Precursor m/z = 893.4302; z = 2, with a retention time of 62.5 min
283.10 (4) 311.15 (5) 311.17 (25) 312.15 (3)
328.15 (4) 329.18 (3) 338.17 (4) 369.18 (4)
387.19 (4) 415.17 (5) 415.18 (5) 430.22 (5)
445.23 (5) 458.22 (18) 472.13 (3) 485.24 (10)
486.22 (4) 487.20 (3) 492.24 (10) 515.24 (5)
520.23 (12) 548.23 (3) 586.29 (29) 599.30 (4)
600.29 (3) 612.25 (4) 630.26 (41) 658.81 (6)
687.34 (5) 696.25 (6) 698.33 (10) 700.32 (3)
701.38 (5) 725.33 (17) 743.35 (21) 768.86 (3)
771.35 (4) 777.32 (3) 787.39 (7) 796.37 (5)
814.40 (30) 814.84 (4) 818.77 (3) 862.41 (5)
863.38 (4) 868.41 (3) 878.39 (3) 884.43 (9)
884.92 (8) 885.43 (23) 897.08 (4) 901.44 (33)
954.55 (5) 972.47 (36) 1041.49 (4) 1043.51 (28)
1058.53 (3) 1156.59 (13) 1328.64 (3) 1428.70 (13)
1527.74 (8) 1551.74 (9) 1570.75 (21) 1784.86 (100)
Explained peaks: 338.17 is y2 +YR, 485.24 is y3 +F, 586.29 is y4 +T, 901.44 is y7 +SDI, 1043.51 is y9 +AA, 1156.59 is y10 +I, 1328.64 is y12 +GD, 1570.75 is y14 +LE, 329.18 is b3 +(cam)-GTL, 458.22 is b4 +E, 515.24 is b5 +G, 630.26 is b6 +D, 743.35 is b7 +I, 814.40 is b8 +A, 885.43 is b9 +A, 972.47 is b10 +S, 311.17 is b3-H2O, 612.25 is b6-H2O, 725.33 is b7-H2O, 796.37 is b8-H2O, 884.43 is precursor-H2O^2, 884.92 is precursor-NH3^2, 415.18 is int(LEGD)
Putative IDs:
  (cam)-GTLEGDIAASDITFYR	0.75
  other	0.25
Precursor neutral mass: 1784.846 Da

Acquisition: For digestion, trypsin was used.